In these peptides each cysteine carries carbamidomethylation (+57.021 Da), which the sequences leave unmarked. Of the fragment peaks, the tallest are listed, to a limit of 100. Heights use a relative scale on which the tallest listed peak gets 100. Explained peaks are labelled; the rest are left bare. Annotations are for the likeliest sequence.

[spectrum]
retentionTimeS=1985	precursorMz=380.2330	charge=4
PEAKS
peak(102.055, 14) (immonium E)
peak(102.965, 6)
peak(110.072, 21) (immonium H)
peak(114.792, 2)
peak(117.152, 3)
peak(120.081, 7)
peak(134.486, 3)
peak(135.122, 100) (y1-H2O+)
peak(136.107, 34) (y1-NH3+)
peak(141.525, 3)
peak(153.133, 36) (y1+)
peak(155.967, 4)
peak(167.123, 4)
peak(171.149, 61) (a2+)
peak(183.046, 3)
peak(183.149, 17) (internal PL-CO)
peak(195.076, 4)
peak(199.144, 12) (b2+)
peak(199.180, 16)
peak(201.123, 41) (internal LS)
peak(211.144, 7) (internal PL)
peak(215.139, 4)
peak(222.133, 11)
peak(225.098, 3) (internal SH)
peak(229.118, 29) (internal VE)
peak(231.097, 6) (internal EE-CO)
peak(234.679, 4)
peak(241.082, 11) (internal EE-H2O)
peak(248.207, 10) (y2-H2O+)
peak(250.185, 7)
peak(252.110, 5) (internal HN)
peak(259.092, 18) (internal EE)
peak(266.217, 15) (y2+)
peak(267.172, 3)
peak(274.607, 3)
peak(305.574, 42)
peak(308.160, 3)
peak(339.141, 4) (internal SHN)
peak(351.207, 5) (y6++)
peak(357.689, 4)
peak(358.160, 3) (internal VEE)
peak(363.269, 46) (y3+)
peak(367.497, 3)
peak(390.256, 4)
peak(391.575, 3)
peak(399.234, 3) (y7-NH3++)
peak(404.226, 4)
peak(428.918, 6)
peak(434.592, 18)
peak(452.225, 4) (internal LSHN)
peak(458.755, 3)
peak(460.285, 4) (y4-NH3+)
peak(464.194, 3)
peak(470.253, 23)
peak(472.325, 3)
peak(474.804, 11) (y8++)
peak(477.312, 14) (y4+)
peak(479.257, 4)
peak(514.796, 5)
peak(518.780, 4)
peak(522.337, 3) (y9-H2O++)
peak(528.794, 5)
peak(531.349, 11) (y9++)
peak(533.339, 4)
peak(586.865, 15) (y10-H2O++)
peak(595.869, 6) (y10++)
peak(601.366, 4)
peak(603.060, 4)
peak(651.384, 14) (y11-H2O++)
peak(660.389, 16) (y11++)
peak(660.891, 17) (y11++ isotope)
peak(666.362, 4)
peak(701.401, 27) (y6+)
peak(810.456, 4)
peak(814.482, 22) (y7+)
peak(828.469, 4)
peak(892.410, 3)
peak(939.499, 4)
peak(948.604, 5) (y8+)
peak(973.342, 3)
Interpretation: VVEELK[Label:13C(6)]LSHNPLK[Label:13C(6)] (0.99)
Modified residues: a heavy SILAC label on K6 and a heavy SILAC label on K13; Calculated mass: 1516.9016 Da; Bonds covered: 10 of 12; Taxon: Mus musculus; Observed mass: 1516.903 Da; Residues the ladder does not order: S8-H9

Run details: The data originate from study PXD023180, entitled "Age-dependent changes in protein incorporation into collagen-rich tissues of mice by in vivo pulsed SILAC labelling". Organism(s): Mus musculus. Cleaved with trypsin. Ion dissociation was performed by HCD.